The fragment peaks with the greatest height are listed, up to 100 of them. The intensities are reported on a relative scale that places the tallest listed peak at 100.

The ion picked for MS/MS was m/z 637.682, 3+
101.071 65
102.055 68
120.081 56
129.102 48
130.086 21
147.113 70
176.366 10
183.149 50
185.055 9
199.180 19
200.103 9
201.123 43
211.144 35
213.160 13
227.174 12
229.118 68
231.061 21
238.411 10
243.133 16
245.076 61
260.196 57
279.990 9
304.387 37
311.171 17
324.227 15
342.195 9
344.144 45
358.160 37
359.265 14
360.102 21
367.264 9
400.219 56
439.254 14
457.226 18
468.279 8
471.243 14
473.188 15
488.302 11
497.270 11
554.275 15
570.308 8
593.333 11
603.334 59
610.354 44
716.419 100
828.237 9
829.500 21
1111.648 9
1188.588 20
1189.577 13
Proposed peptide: LSQAPIIDDELLDEVLK
Confidence in the match: very strong
PTMs: none; Molecular formula: C85H143N19O30; Theoretical neutral mass: 1910.0248 Da; Intensity explained: 64%; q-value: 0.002; Protein: Signal recognition particle 54 kDa protein (PCOR1329_LOCUS38643, A0ABN9TFN8); Observed mass: 1910.024 Da; Residues the ladder does not order: L1-S2, Q3-A4, D8-E10
Identified fragments: 101.071 is Imm-Q, 102.055 is Imm-E, 129.102 is y1-H2O+, 130.086 is y1-NH3+, 147.113 is y1+, 201.123 is b2+, 260.196 is y2+, 311.171 is b3-H2O+, 324.227 is int(PII), 344.144 is int(IDD), 358.160 is int(DEL), 359.265 is y3+, 360.102 is int(DDE), 400.219 is b4+, 439.254 is int(PIID), 457.226 is int(IIDD), 471.243 is int(DELL), 473.188 is int(IDDE), 488.302 is y4+, 497.270 is b5+, 593.333 is b6-NH3+, 603.334 is y5+, 610.354 is b6+, 716.419 is y6+, 829.500 is y7+, 1188.588 is y10+

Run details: Sample origin: Prorocentrum donghaiense. Experimental condition: material: cells (field phytoplankton); setting: coastal sea, dinoflagellate bloom area; extract: tryptic peptides, high-pH reversed-phase fraction. Digestion protease: trypsin. Peptides were fragmented with HCD and the spectra were recorded on Q Exactive HF.